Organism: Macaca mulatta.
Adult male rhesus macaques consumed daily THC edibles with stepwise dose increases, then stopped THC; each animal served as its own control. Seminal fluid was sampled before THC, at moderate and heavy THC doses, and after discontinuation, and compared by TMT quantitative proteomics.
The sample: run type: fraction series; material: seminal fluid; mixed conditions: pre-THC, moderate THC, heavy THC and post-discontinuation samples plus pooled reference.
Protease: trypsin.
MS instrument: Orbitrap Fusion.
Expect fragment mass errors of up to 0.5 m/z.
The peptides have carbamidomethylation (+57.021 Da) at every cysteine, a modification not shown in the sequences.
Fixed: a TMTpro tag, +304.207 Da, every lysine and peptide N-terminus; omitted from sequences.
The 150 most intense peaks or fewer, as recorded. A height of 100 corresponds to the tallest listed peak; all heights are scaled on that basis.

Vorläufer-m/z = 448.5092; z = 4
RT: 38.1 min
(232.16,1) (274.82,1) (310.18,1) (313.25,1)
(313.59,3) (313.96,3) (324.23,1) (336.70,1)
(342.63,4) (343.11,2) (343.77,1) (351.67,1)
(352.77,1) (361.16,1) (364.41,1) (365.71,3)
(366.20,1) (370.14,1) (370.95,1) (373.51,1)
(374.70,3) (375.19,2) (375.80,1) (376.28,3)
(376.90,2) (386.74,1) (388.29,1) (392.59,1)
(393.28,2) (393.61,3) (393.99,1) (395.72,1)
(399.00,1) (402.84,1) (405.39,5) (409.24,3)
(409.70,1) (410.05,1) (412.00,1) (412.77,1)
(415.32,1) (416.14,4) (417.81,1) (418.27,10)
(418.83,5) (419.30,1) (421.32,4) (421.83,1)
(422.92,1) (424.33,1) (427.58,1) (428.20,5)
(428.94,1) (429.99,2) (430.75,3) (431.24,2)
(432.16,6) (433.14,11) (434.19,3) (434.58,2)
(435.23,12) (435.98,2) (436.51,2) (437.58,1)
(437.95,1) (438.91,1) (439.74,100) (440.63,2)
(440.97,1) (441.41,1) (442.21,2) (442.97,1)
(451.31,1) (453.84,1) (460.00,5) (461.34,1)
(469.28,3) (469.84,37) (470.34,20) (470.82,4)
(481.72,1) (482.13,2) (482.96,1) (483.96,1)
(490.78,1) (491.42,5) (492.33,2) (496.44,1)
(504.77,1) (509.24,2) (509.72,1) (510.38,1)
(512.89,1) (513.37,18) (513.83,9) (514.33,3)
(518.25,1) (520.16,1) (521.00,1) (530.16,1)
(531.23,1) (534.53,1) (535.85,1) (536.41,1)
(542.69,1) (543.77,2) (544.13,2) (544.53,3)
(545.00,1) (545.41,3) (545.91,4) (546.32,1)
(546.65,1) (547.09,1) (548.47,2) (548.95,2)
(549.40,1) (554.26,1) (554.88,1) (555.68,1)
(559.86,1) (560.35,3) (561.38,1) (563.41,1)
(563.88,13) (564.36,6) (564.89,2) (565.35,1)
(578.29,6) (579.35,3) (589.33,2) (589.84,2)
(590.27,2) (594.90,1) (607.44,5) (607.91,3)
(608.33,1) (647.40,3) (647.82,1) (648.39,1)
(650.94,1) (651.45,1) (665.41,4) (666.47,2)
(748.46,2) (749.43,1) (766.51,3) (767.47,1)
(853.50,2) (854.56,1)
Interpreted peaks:
| m/z | ion |
|---|---|
| 469.84 | y5 2+ |
| 513.37 | y6 2+ +S |
| 563.88 | y7 2+ +T |
| 607.44 | y8 2+ +S |
| 491.42 | b1 +W |
| 578.29 | b2 +S |
| 665.41 | b3 +S |
| 766.51 | b4 +T |
| 560.35 | b2-H2O |
| 647.40 | b3-H2O |
| 748.46 | b4-H2O |
| 418.27 | b5-H2O 2+ |
| 492.33 | b1 isotope |
| 561.38 | b2-H2O isotope |
| 579.35 | b2 isotope |
| 666.47 | b3 isotope |
| 749.43 | b4-H2O isotope |
| 767.47 | b4 isotope |
Candidate: WSSTSPHRPK, probability 99%
Chemical formula: C68[13C]14H129N19[15N]4O21 | Mass error: -0.4 ppm | Matched intensity: 25% | Cleavages seen: 5 of 9 | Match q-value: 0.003 | From protein: Plasminogen (PLG, A0A5F7ZJ53) | Residues: 127-136 | Taxon: Macaca mulatta | Observed mass: 1790.008 Da | Order taken from the database: P6-K10